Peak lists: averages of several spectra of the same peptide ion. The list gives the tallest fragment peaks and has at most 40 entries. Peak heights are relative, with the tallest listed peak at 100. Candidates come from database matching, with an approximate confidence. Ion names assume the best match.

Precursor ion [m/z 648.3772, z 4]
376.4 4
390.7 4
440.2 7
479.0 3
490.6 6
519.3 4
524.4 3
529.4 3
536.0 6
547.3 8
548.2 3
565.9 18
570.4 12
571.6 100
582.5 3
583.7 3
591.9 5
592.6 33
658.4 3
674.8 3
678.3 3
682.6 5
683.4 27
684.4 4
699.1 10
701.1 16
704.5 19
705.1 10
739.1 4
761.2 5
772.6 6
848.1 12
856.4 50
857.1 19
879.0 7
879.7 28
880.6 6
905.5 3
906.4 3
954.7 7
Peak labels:
y1 376.4
y2 490.6
y3-H2O 529.4
y3 547.3
y3 iso1 548.2
b3 570.4
y15^3 571.6
y10^2 592.6
b4 683.4
b4 iso1 684.4
y12^2 699.1
b11^2 704.5
b12^2 761.2
y13^2 772.6
y15^2 856.4
b6 879.7
b6 iso1 880.6
y17^2 954.7
ID: (+229.16)-QLVLPVPAFNVINGGSHAGNK(+229.16) 0.99
Chemical formula: C112[13C]8H194N30[15N]2O31
Theoretical neutral mass: 2589.4797 Da
Bonds covered: 10 of 20
Protein: Enolase 2 (ENO2, P42895)
Protein's organism: Zea mays
Stretches of unproven order: Q1-V3, P5-V6, P7-A8, N10-V11, N13-A18

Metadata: Organism(s): Zea mays. Fragment ions were generated by CID. Fragment masses are of low resolution, good to about 0.5 m/z.